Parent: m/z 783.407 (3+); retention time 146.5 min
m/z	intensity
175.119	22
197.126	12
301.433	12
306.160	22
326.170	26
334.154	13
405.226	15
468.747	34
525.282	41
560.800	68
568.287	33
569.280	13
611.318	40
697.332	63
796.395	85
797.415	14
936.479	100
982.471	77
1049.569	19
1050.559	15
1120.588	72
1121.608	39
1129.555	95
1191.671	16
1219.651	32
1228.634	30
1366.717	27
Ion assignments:
y1+ 175.119
y2+ 306.160
y3+ 405.226
y4+ 568.287
y5+ 697.332
y6+ 796.395
y7+ 982.471
y8+ 1129.555
y9+ 1228.634
b5+ 611.318
b8+ 936.479
b8++ 468.747
b9+ 1049.569
b9++ 525.282
b10+ 1120.588
b10++ 560.800
b11+ 1219.651
b12+ 1366.717
a11+ 1191.671
int. PLD 326.170
int. FW 334.154
Putative peptide: DRPIEPLDLAVFWVEYVMR, 0.99
Molecular formula: C110H166N26O29S | Intensity explained: 90% | Backbone bonds with an ion: 12 of 18 | Species: Cricetulus griseus

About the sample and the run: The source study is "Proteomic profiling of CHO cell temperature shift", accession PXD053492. The sample material stems from Cricetulus griseus. The sample: strain: CHO-K1 (monoclonal antibody producing); material: cells; medium: SFM-II; treatment: 37 °C (no shift). The protease used was trypsin. Run on Orbitrap Eclipse, fragmented with HCD.